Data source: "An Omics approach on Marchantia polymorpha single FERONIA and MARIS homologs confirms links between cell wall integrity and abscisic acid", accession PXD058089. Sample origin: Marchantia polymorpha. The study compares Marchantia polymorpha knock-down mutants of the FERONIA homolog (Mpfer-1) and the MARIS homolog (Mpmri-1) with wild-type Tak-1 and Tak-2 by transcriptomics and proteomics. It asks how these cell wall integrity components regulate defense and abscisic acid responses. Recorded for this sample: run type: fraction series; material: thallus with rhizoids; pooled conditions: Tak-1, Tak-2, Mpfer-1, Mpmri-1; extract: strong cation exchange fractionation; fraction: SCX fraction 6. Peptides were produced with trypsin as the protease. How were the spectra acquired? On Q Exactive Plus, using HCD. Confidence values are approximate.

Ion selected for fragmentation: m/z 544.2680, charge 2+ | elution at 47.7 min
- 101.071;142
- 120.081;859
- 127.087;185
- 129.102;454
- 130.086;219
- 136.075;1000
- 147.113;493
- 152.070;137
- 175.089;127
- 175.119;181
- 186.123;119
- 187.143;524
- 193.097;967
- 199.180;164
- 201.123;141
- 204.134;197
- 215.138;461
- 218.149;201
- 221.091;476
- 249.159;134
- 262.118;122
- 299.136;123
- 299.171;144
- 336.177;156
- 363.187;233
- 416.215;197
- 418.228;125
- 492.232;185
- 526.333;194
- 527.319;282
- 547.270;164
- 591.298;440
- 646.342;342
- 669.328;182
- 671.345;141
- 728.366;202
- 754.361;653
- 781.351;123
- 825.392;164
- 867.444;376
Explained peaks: 147.11 is y1+ | 363.19 is y3+ | 492.23 is y4+ | 591.30 is y5+ | 754.36 is y6+ | 867.44 is y7+ | 221.09 is b2+ | 129.10 is y1-H2O+ | 130.09 is y1-NH3+ | 193.10 is a2+ | 136.08 is Y immonium
Assignment: GYLYVESEK, 99%
Modifications: none | Chemical formula: C50H74N10O17 | Calculated mass: 1086.5233 Da | Intensity explained: 47% | Backbone bonds with an ion: 6 of 8 | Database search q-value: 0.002 | Observed mass: 1086.521 Da